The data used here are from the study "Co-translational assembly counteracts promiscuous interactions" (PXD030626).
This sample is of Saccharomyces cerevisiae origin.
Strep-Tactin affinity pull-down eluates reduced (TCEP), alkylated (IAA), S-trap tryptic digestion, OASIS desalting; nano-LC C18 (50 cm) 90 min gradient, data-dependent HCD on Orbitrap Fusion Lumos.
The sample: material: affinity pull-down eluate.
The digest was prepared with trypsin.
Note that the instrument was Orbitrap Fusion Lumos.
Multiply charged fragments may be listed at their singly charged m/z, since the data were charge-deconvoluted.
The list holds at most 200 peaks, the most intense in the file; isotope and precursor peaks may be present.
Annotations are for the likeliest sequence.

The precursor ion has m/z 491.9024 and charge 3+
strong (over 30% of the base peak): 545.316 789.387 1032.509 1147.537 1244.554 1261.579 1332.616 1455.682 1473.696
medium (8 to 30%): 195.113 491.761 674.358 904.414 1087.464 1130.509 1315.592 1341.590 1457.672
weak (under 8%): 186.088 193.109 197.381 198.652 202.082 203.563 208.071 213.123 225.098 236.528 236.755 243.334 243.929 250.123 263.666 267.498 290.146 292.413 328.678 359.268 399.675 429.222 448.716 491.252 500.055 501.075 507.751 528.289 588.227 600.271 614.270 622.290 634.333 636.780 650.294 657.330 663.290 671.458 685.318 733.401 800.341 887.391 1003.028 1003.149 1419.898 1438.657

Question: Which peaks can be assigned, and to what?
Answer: 290.146 = y2, 545.316 = y4, 674.358 = y5, 789.387 = y6, 904.414 = y7, 1032.509 = y8, 1147.537 = y9, 1261.579 = y10, 1332.616 = y11, 213.123 = b2, 685.318 = b6, 800.341 = b7, 650.294 = b11²⁺, 429.222 = y3-NH3, 528.289 = y4-NH3, 657.330 = y5-NH3, 328.678 = y5-H2O²⁺, 887.391 = y7-NH3, 507.751 = y8-H2O²⁺, 1130.509 = y9-NH3, 1244.554 = y10-NH3, 622.290 = y10-H2O²⁺, 1315.592 = y11-NH3, 195.113 = b2-H2O, 1473.696 = p, 186.088 = AN internal

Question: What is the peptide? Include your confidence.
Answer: (+27.99)-IANDKDDEVRDR (confidence 90%)